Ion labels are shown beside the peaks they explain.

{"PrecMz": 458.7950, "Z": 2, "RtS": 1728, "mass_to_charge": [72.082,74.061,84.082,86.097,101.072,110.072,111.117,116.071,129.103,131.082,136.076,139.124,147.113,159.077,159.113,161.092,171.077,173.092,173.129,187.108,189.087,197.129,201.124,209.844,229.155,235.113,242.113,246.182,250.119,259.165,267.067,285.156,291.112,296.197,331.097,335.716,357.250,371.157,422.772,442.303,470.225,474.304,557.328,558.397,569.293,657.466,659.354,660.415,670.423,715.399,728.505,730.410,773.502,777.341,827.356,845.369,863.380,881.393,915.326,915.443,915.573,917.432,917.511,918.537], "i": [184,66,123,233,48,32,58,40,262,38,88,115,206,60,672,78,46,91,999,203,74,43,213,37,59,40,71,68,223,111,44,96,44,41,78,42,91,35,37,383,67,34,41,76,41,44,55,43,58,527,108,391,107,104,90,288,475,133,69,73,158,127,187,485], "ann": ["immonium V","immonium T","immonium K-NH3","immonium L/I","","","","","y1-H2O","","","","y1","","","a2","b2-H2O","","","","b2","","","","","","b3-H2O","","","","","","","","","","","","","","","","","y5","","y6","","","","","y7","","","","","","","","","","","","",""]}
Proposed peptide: STAVAVLKK
Est. probability: 90%
Modifications: none; Mass error: +0.1 ppm; Share of listed intensity explained: 17%; Bonds covered: 4 of 8; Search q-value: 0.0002

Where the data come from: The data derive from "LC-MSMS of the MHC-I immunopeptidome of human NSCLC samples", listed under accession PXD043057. In terms of species, the sample is from Homo sapiens. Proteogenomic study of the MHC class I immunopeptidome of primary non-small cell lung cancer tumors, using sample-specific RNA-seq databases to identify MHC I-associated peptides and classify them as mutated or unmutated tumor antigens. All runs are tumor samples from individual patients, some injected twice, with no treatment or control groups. Experimental condition: material: lung tumor tissue; clinical group: non-small cell lung carcinoma; extract: MHC class I immunoprecipitation (W6/32), eluted peptides. Note that the peptides were measured with no protease digestion. Tandem mass spectra were obtained on orbitrap.